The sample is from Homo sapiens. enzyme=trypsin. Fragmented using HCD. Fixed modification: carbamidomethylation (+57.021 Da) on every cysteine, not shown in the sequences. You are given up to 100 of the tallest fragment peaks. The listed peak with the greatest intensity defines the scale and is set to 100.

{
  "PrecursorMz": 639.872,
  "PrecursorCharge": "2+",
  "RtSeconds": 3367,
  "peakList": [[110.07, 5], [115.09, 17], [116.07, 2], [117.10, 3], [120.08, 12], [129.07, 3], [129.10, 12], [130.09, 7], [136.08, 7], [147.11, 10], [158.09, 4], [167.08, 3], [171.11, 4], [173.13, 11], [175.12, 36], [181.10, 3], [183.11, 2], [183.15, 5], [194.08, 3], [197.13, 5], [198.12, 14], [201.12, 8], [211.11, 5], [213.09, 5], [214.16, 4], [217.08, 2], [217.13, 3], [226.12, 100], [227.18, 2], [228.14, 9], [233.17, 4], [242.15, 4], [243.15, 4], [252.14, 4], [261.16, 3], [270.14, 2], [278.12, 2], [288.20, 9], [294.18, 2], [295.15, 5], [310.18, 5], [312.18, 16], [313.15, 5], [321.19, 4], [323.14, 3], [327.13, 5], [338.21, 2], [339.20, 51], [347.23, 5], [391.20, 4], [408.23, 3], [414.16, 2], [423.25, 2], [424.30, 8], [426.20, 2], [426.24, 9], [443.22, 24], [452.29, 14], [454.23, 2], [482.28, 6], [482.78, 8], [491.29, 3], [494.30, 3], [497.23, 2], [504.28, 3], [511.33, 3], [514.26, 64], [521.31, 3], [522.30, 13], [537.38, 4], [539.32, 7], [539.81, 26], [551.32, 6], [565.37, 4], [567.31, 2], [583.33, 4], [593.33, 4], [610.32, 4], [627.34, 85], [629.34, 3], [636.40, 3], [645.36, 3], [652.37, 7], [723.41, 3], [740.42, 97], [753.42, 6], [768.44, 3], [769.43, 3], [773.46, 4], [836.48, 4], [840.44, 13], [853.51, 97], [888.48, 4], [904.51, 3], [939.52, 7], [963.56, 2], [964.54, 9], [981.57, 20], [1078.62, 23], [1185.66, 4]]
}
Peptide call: ISPQLLLAMHR (prob. 99%)
Formula: C57H99N17O14S
Explained intensity: 73%
Backbone bonds with an ion: 10 of 10
Source protein: Metal transporter CNNM2 (CNNM2, Q9H8M5)
Protein positions: 620-630
Annotated peaks: y1 175.12 | y2 312.18 | y3 443.22 | y4 514.26 | y5 627.34 | y6 740.42 | y7 853.51 | y8 981.57 | y8²⁺ 491.29 | y9 1078.62 | y9²⁺ 539.81 | y10²⁺ 583.33 | b2 201.12 | b4 426.24 | b5 539.32 | y1-NH3 158.09 | y4-NH3 497.23 | y5-NH3 610.32 | y7-NH3 836.48 | y8-NH3 964.54 | y8-NH3²⁺ 482.78 | b2-H2O 183.11 | b4-H2O 408.23 | b5-H2O 521.31 | b5-NH3 522.30 | a2 173.13 | a5 511.33 | int(PQ-CO) 198.12 | int(QL-CO) 214.16 | int(PQ) 226.12 | int(LL) 227.18 | int(QL) 242.15 | int(SPQ) 313.15 | int(PQL) 339.20 | int(PQLL) 452.29 | int(PQLLL) 565.37 | imm. H 110.07